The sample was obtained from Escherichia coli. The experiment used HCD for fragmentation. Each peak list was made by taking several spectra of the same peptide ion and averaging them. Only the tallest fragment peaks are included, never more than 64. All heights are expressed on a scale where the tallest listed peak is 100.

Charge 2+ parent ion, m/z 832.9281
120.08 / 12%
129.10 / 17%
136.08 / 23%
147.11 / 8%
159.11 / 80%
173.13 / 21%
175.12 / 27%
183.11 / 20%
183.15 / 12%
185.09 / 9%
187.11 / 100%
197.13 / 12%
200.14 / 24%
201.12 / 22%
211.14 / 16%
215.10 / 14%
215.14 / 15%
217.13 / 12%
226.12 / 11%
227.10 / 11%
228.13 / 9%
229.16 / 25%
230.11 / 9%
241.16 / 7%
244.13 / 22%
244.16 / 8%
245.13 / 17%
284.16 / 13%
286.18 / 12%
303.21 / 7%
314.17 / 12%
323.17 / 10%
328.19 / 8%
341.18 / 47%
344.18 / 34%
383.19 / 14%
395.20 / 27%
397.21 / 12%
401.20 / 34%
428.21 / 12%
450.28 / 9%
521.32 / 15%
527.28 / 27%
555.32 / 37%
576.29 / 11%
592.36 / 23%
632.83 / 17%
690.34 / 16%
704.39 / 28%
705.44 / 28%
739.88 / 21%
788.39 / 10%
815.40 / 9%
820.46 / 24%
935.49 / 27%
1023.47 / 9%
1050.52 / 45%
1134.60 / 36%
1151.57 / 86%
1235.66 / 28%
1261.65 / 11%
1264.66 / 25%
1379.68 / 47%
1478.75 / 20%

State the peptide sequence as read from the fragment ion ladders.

The neutral mass calculated from the precursor m/z 832.9281 and charge 2+ is 1663.842 Da.

From the C-terminus, the y series, with water plus one proton (19.018) as its origin:
y1 147.11: +128.09 = K
y2 303.21: +156.10 = R
y3 450.28: +147.07 = F
y4 521.32: +71.04 = A
y5 592.36: +71.04 = A
y6 705.44: +113.08 = L/I
y7 820.46: +115.02 = D
y8 935.49: +115.03 = D
y9 1050.52: +115.03 = D
y10 1151.57: +101.05 = T
y11 1264.66: +113.09 = L/I
y12 1379.68: +115.02 = D
y13 1478.75: +99.07 = V
Delta (MH+ - last y): 186.10 = perhaps W, or S + V (order unknown)

Reading from the N-terminal end, the b series starts at a proton (1.007):
b2 187.11: +186.10 = perhaps S + V (order unknown)
b3 286.18: +99.07 = V
b4 401.20: +115.02 = D

Result: <gap 186.10>VDLTDDDLAAFRK, incomplete where a mass is shown. Each L may be isoleucine.

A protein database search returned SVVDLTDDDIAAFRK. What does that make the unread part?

SV weighs 186.100, for the gap of 186.10.
Peptide mass: 1663.842 Da (calculated).

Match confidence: 0.99
Peak identities:
120.08 immonium F
129.10 y1-H2O
147.11 y1
159.11 a2
187.11 b2
197.13 int(LT-H2O)
215.10 int(VD)
215.14 int(LT)
286.18 b3
303.21 y2
314.17 int(VVD)
328.19 int(VDL)
383.19 b4-H2O
401.20 b4
450.28 y3
521.32 y4
576.29 y10 2+
592.36 y5
632.83 y11 2+
690.34 y12 2+
705.44 y6
739.88 y13 2+
820.46 y7
935.49 y8
1050.52 y9
1151.57 y10
1264.66 y11
1379.68 y12
1478.75 y13